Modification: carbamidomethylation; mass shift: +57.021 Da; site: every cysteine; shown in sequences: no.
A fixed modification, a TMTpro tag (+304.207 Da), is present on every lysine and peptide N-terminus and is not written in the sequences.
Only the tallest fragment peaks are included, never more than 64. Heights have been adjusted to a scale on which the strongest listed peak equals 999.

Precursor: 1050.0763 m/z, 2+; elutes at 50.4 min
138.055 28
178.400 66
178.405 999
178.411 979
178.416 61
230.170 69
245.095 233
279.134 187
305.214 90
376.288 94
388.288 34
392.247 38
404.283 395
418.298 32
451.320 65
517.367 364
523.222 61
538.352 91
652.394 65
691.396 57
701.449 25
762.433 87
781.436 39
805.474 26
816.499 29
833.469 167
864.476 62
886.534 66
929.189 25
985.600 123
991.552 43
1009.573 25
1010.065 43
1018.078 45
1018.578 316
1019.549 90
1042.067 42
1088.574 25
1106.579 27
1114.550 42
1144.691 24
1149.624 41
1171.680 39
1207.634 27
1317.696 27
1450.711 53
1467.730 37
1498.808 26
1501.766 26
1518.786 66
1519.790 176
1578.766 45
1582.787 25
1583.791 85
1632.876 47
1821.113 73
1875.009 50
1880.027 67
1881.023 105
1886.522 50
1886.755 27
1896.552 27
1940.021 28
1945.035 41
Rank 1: VLPSNAVWM[Oxidation]ENSK, 99%
Calculated monoisotopic mass: 2098.1378 Da
Matched intensity: 27%
Cleavages seen: 10 of 12
Protein's organism: Homo sapiens
Residues whose order the peaks leave open: P3-S4, N5-A6
Annotated peaks: 305.214 [cleaved tag] | 376.288 [a1] | 404.283 [b1] | 451.320 [y1] | 517.367 [b2] | 538.352 [y2] | 652.394 [y3] | 701.449 [b4] | 781.436 [y4] | 864.476 [y5-CH4SO] | 886.534 [b6] | 985.600 [b7] | 1018.078 [precursor-CH4SO++] | 1114.550 [y6] | 1149.624 [y7-CH4SO] | 1171.680 [b8] | 1467.730 [y10-H2O] | 1518.786 [y11-CH4SO] | 1582.787 [y11]

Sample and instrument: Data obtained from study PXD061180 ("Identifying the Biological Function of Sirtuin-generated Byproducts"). Sample origin: Homo sapiens. The protease here was trypsin. For these measurements the instrument was Orbitrap Fusion Lumos and fragmentation was done by HCD.